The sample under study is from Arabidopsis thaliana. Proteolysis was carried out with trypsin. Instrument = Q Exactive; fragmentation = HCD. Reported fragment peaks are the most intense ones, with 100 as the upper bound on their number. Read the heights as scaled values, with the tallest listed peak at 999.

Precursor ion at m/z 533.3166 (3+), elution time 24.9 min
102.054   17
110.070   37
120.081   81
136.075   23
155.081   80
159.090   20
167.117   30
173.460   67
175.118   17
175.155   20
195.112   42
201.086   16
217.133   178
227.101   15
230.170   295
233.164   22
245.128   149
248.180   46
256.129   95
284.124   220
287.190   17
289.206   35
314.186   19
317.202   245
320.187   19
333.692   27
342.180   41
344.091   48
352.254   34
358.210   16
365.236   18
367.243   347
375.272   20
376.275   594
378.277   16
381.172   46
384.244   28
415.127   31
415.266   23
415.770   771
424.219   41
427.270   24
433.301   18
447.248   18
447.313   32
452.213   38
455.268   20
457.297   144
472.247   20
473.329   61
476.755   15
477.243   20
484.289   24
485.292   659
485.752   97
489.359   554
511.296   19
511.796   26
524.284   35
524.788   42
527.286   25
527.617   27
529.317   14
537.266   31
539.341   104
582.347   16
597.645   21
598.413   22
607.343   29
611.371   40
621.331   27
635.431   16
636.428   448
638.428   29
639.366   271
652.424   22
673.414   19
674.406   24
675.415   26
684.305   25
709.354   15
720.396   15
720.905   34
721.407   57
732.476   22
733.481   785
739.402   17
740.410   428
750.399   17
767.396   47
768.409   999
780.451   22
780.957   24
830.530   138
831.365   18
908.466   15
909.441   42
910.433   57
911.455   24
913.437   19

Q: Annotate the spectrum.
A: y1 +K[TMT6plex] (376.275), y2 +I (489.359), y3 +F (636.428), y4 +P (733.481), y4^2 (367.243), y5 +P (830.530), y5^2 (415.770), b1 +[TMT6plex]-S (317.202), b3 +PA (485.292), b4 +P (582.347), b5 +G (639.366), b6 +E (768.409), b6-H2O (750.399), a1 (289.206), a3 (457.297), a5 (611.371), a6 (740.410), PG internal (155.081), PP-CO internal (167.117), PP internal (195.112), PF-CO internal (217.133), EP internal (227.101), PF internal (245.128), PGE internal (284.124), PPF internal (342.180), PFI internal (358.210), PAPGE internal (452.213), PPFI internal (455.268), E immonium (102.054), F immonium (120.081), intact tag (230.170)

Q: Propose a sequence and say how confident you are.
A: [TMT6plex]-SPAPGEPPFIK[TMT6plex] (almost certain, 99%)

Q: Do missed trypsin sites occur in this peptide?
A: No site was missed.

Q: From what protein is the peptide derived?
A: Biotin carboxyl carrier protein of acetyl-CoA carboxylase 1, chloroplastic (BCCP1, Q42533), residues 217 to 227 (not unique: other genes encoding it, 2).

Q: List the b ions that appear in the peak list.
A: b1, b3, b4, b5 and b6.